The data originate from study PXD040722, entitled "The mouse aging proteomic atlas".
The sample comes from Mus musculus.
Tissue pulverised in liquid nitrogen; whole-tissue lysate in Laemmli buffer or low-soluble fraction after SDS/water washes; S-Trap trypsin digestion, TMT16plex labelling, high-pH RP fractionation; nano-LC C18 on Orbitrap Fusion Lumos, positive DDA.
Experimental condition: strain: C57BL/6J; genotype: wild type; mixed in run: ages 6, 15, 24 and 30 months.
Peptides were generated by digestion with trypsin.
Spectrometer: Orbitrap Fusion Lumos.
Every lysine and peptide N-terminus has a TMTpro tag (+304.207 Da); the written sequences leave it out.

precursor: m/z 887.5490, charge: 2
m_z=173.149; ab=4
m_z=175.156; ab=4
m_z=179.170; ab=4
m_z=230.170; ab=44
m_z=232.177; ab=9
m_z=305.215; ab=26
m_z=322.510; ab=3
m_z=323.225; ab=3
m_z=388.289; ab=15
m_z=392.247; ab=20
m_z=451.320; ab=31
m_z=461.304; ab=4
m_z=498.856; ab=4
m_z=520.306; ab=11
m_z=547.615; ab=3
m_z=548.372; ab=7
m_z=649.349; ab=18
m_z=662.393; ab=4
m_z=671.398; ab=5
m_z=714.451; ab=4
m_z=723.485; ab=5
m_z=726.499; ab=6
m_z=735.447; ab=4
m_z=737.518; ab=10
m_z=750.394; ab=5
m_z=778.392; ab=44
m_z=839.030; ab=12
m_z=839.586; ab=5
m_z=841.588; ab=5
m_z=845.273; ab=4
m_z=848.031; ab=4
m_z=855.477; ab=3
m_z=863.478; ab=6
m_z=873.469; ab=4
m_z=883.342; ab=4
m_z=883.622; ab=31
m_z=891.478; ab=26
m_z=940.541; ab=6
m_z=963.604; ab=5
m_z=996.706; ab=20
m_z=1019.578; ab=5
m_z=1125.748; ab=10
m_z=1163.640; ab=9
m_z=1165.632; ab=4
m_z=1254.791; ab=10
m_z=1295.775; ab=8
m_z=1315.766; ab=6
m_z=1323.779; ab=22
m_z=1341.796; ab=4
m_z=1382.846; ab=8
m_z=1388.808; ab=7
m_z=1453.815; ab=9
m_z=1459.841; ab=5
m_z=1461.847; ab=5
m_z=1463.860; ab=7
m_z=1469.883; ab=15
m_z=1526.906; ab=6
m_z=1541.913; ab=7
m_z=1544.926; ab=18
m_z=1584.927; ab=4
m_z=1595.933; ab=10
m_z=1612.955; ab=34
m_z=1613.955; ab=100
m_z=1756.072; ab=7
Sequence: SQEEIKK
Certainty: 60%
Close rivals: SQEELKK, probability 35%
Identified fragments for the first candidate:
451.320,y1
883.622,y2
996.706,y3
1125.748,y4
1254.791,y5
1382.846,y6
392.247,b1
520.306,b2
649.349,b3
778.392,b4
891.478,b5
1323.779,b6
662.393,b6(2+)
873.469,b5-H2O
750.394,a4
863.478,a5
1295.775,a6
305.215,tag ion